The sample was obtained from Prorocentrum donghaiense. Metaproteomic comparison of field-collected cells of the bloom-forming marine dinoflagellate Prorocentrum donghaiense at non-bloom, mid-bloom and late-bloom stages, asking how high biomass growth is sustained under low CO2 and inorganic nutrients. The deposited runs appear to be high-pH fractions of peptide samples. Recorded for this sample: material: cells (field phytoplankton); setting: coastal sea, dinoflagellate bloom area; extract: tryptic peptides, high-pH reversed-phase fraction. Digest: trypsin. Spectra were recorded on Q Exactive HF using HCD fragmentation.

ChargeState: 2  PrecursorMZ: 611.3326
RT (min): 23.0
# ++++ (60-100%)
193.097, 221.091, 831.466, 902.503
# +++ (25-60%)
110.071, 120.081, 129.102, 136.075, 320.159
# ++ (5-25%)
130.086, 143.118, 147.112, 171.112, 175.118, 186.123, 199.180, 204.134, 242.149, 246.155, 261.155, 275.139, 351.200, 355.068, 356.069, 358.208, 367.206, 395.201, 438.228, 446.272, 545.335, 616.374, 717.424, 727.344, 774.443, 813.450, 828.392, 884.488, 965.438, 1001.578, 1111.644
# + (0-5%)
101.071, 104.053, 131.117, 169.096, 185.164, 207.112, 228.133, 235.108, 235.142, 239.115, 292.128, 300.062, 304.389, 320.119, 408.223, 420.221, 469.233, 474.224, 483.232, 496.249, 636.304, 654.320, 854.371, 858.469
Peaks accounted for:
- 175.12: y1 +R
- 246.16: y2 +A
- 446.27: y4 +TV
- 545.34: y5 +V
- 616.37: y6 +A
- 717.42: y7 +T
- 774.44: y8 +G
- 831.47: y9 +G
- 902.50: y10 +A
- 1001.58: y11 +V
- 221.09: b2 +GY
- 320.16: b3 +V
- 813.45: y9-H2O
- 884.49: y10-H2O
- 193.10: a2
- 143.12: internal VA-CO
- 171.11: internal VA
- 228.13: internal VAG
- 136.08: imm(Y)
Top candidate: GYVAGGTAVTVAR - very high
Elemental formula: C53H88N16O17
Matched intensity: 62%
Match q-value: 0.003
Order not shown by the fragments: G1-Y2, T10-V11